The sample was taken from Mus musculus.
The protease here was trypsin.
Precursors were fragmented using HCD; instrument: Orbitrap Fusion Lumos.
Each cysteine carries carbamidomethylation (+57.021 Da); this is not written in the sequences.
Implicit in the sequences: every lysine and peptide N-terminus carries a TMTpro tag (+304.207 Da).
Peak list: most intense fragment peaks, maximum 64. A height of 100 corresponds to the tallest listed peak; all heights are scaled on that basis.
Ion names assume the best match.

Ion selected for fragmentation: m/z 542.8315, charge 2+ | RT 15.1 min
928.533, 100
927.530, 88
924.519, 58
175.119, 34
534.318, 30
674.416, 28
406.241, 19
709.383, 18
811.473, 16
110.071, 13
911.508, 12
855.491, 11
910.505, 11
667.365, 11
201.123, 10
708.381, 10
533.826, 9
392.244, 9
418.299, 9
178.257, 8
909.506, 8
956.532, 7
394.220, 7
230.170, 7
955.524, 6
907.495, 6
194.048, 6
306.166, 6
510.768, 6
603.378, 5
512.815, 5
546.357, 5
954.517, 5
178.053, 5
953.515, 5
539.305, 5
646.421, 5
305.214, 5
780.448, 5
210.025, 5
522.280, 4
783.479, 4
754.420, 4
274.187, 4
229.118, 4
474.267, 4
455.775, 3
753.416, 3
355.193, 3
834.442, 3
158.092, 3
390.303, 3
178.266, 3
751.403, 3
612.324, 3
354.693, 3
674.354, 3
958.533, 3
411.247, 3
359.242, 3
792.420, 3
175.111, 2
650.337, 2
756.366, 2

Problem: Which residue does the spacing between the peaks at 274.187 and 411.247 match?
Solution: gap=137.060; residue=histidine (H); residue mass=137.059

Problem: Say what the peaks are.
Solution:
  175.12 y1
  534.32 p-NH3(2+)
  674.42 b4
  406.24 b5(2+)
  811.47 b5
  110.07 imm. H
  667.37 y6
  533.83 p-H2O(2+)
  418.30 b1
  394.22 y3-NH3
  603.38 b3
  546.36 b2
  539.31 y5
  646.42 a4
  305.21 cleaved tag
  522.28 y5-NH3
  783.48 a5
  274.19 y2
  455.78 b6(2+)
  158.09 y1-NH3
  390.30 a1
  411.25 y3
  650.34 y6-NH3

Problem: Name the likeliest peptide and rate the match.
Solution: LQGAHVR (confidence 99%)

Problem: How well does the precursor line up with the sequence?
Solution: The calculated m/z equals 542.8310; accordingly, the error equals +1.0 ppm.

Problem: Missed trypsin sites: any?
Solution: No site was missed.